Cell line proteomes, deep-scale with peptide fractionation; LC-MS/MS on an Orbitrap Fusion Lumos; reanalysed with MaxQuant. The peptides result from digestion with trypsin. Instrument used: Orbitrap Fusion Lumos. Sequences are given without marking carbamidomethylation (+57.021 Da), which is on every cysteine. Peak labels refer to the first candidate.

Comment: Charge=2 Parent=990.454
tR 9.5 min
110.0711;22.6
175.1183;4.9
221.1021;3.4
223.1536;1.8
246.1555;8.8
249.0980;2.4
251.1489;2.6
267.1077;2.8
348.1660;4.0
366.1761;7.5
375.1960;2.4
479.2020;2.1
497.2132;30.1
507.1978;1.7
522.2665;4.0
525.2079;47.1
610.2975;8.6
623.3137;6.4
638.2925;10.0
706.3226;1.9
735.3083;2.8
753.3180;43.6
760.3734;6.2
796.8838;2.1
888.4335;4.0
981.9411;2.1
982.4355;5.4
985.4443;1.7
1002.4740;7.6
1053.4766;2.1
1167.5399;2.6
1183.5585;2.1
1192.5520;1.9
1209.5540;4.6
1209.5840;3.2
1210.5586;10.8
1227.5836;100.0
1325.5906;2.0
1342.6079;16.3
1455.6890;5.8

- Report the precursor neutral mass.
  Take the m/z, subtract 1.00728, multiply what remains by 2, and you get 1978.893 Da.

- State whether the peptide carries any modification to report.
  Yes. On the peptide: cyclisation to pyroglutamate on the N-terminus.

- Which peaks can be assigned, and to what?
    175.1183 y1 +R
  246.1555 y2 +A
  375.1960 y3 +E
  522.2665 y4 +F
  623.3137 y5 +T
  760.3734 y6 +H
  888.4335 y7 +Q
  1002.4740 y8 +N
  1227.5836 y10 +PQ
  1342.6079 y11 +D
  1455.6890 y12 +L
  796.8838 y13^2+ +H
  525.2079 b4
  638.2925 b5 +L
  753.3180 b6 +D
  985.4443 y8-NH3
  1209.5840 y10-H2O
  1210.5586 y10-NH3
  1325.5906 y11-NH3
  507.1978 b4-H2O
  735.3083 b6-H2O
  497.2132 a4
  610.2975 a5
  981.9411 prec-NH3^2+
  223.1536 int. HL-CO
  249.0980 int. EH-H2O
  251.1489 int. HL
  267.1077 int. EH
  366.1761 int. HLD
  706.3226 int. PQNQHT
  110.0711 H immonium

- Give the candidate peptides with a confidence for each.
  (pyro)-QFEHLDPQNQHTFEAR (prob. 99%)

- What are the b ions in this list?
  b4, b5 and b6.